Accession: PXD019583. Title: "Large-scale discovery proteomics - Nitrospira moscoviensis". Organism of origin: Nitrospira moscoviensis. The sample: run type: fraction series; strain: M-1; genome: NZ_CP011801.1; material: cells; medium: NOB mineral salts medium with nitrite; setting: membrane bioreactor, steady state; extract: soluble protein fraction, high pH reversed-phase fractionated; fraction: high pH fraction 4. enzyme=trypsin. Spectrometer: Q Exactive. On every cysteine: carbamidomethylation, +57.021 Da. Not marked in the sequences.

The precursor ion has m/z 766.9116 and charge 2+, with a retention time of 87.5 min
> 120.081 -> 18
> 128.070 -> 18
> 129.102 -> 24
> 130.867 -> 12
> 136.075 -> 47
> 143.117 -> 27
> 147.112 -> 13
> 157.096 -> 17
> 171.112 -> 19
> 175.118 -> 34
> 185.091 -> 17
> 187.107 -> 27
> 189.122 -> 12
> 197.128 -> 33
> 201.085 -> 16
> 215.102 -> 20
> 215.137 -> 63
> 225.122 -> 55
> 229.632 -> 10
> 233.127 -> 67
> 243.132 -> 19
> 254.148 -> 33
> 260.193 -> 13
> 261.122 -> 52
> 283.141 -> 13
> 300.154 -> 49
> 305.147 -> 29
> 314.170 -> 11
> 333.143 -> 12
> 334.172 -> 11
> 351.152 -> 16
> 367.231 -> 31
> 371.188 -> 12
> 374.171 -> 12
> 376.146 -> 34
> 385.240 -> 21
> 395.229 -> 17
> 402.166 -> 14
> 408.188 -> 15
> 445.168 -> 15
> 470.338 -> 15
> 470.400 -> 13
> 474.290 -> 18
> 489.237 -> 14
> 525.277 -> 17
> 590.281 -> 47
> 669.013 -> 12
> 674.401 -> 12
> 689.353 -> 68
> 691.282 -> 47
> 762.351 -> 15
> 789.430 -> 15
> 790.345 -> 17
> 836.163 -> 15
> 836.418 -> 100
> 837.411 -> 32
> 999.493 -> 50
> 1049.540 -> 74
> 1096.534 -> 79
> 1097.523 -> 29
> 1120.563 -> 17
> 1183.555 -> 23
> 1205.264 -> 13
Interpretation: ELGLAPYDSLDVLK (99%)
Modified residues: none | Molecular formula: C70H113N15O23 | Precursor error: -3.1 ppm | Explained intensity: 27% | Bond coverage: 8 of 13 | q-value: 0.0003 | Protein's organism: Nitrospira moscoviensis
Matched peaks: [(129.10, "y1-H2O+"), (136.08, "Imm-Y"), (147.11, "y1+"), (215.14, "a2+"), (225.12, "b2-H2O+"), (243.13, "b2+"), (260.19, "y2+"), (300.15, "b3+"), (376.15, "internal PYD"), (395.23, "b4-H2O+"), (474.29, "y4+"), (525.28, "y9++"), (674.40, "y6+"), (789.43, "y7+"), (1049.54, "y9+")]